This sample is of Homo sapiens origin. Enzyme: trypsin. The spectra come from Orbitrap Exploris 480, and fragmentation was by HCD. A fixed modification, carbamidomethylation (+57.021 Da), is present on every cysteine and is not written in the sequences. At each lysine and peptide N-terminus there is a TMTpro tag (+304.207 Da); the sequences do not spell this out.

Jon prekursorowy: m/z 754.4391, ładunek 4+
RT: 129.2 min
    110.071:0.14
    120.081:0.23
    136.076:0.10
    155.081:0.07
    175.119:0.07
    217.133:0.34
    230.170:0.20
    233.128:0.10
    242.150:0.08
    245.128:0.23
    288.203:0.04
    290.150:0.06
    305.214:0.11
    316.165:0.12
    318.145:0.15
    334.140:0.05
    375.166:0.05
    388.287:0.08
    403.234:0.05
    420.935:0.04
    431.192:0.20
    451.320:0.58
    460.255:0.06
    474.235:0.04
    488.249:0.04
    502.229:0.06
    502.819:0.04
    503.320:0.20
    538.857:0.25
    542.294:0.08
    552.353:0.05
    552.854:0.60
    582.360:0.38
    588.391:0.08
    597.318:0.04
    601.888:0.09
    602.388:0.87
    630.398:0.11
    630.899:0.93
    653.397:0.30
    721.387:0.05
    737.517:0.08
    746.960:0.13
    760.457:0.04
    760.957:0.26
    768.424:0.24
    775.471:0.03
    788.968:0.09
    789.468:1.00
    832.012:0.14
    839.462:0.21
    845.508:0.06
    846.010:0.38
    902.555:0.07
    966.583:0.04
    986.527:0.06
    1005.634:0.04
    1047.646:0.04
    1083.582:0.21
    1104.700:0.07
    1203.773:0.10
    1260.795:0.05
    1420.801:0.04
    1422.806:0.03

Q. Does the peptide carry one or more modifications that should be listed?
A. No, none.

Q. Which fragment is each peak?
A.
y1 +K	451.320
y2 +M	582.360
y3 +A	653.397
y4 +D	768.424
y5 +A	839.462
y6 +F	986.527
y7 +P	1083.582
y7 2+	542.294
b1 +K	737.517
b4 +GPN	1005.634
b4 2+	503.320
b5 +V	1104.700
b5 2+	552.854
b6 +V	1203.773
b6 2+	602.388
b7 +G	1260.795
b7 2+	630.899
b9 2+ +PY	760.957
b10 2+ +G	789.468
b11 2+ +L	846.010
b12 2+ +L	902.555
b13 2+ +Q	966.583
y8-H2O 2+	597.318
int GP	155.081
int PF-CO	217.133
int LQ	242.150
int PF	245.128
int PFA	316.165
int GPY	318.145
int FAD	334.140
int GPYG	375.166
int PFAD	431.192
int PFADA	502.229
imm(F)	120.081
imm(Y)	136.076
whole tag	305.214

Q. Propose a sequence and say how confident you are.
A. KGPNVVGPYGLLQPFADAMK (prob. 99%)